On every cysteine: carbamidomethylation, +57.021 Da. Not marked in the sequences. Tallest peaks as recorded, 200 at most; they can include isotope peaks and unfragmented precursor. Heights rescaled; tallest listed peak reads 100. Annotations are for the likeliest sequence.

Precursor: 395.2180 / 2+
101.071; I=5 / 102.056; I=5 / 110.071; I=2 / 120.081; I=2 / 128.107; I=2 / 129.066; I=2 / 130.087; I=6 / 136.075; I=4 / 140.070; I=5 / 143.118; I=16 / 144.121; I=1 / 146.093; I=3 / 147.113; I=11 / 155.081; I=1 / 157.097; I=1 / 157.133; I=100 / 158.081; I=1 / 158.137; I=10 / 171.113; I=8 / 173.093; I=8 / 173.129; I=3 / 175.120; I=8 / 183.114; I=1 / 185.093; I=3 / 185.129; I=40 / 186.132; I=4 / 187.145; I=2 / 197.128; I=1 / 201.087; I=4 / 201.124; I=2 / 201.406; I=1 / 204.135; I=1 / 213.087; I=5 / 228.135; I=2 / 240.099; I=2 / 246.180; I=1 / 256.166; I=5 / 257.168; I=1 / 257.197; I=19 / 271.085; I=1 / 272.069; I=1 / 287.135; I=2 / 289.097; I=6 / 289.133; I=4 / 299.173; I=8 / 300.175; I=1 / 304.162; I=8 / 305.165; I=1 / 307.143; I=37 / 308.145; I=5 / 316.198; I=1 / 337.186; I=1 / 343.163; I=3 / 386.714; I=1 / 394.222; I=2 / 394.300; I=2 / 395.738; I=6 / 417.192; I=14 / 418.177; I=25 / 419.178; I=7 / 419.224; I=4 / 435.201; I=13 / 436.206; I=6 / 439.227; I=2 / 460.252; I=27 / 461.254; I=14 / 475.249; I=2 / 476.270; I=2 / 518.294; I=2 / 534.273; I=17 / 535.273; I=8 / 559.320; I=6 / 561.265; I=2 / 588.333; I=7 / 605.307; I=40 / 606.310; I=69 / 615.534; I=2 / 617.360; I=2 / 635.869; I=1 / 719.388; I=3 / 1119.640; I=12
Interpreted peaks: 147.113 y1, 307.143 y2, 435.201 y3, 534.273 y4, 605.307 y5, 185.129 b2, 256.166 b3, 130.087 y1-NH3, 289.133 y2-H2O, 417.192 y3-H2O, 418.177 y3-NH3, 157.133 a2, 143.118 internal AV-CO, 171.113 internal AV, 228.135 internal VQ, 289.097 internal QC, 299.173 internal AVQ, 101.071 imm(Q), 144.121 internal AV-CO iso1, 158.137 a2 iso1, 186.132 b2 iso1, 257.168 b3 iso1, 300.175 internal AVQ iso1, 308.145 y2 iso1, 419.178 y3-NH3 iso1, 436.206 y3 iso1, 535.273 y4 iso1
Assignment: ALAVQCK - secure
Mods: only the fixed ones; Calculated mass: 788.4215 Da; Precursor error: -0.0 ppm; Bonds covered: 5 of 6; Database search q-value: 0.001; Protein match: Dynein heavy chain at 62B (Dhc62B, Q7KVA7); Location: 1293-1299; Organism: Drosophila melanogaster; Observed mass: 788.421 Da; Residues the ladder does not order: A1-L2

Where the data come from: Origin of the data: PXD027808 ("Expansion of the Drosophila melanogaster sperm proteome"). The sample was sourced from Drosophila melanogaster. Sample details: strain: w1118; material: sperm from seminal vesicles; time: 7 days old; medium: cornmeal medium. Cleavage enzyme: trypsin. The instrument used was Q Exactive.